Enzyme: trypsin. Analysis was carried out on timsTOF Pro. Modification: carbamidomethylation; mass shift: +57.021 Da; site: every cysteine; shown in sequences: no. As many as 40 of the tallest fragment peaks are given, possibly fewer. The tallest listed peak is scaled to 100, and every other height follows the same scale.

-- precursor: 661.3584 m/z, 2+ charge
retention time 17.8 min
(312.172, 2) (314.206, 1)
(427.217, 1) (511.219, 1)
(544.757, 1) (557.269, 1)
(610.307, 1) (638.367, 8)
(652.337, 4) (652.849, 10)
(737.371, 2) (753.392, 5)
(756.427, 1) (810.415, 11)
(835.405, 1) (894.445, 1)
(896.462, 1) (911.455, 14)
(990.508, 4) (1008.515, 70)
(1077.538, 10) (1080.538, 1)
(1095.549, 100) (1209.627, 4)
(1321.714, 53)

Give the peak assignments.
y2 +HR	312.172
y5 +VIN	638.367
y6 +D	753.392
y7 +G	810.415
y8 +T	911.455
y9 +P	1008.515
y10 +S	1095.549
b3 +LIS	314.206
y8-NH3	894.445
y9-H2O	990.508
y10-H2O	1077.538
precursor-NH3++	652.849
precursor	1321.714

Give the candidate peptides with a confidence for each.
LISPTGDVINHR 99%